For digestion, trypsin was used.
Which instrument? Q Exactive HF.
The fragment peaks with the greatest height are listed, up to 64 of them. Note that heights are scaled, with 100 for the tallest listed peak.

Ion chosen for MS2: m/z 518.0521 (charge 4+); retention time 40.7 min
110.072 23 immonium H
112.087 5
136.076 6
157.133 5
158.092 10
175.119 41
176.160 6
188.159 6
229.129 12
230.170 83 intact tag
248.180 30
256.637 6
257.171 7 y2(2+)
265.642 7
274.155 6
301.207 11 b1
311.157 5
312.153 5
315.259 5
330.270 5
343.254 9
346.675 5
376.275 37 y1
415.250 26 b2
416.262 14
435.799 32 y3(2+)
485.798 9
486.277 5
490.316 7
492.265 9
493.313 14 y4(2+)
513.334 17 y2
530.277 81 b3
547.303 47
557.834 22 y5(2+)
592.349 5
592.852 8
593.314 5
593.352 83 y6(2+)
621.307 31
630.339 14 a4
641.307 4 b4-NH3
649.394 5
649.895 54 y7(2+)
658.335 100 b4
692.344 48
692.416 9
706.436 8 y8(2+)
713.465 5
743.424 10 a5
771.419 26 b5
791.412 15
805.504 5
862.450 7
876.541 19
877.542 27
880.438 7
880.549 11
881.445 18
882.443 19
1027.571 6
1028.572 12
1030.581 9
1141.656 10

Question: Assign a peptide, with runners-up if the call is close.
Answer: [+229.1629]-ANDQILAEDK[+229.1629]HK[+229.1629] (secure, 99%)

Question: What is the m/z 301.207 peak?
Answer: The peak at m/z 301.207 is b1: the first residue (A), charge 1+.

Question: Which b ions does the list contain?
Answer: b1, b2, b3, b4 and b5.

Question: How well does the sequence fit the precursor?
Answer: Theoretical m/z = 518.0544, thus error = -4.5 ppm.

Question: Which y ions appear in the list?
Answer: y1, y2, y3, y4, y5, y6, y7 and y8.